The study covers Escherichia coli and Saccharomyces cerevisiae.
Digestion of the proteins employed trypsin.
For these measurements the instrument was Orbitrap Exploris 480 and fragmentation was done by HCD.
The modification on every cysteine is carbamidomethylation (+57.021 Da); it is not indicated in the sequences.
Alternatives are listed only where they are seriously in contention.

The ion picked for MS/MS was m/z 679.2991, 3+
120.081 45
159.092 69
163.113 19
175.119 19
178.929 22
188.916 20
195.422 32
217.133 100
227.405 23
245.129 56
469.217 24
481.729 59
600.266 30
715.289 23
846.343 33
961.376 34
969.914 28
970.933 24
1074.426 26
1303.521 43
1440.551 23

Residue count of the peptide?
It has 16 residues.

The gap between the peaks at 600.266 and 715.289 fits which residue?
Observed difference: 115.023. Matching residue: aspartate (D). Residue mass: 115.027.

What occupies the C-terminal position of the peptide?
Arginine (R)

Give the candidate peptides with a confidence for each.
PFITHHNDLDMDMYMR - 0.99

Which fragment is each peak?
m/z 217.133: a2
m/z 481.729: b8++
m/z 245.129: b2
m/z 120.081: Imm-F
m/z 1303.521: y10
m/z 961.376: y7
m/z 846.343: y6
m/z 600.266: y4
m/z 969.914: y15++
m/z 1074.426: y8
m/z 469.217: y3
m/z 1440.551: y11
m/z 715.289: y5
m/z 175.119: y1

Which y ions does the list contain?
y1, y3, y4, y5, y6, y7, y8, y10, y11 and y15.

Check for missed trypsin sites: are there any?
No site was missed.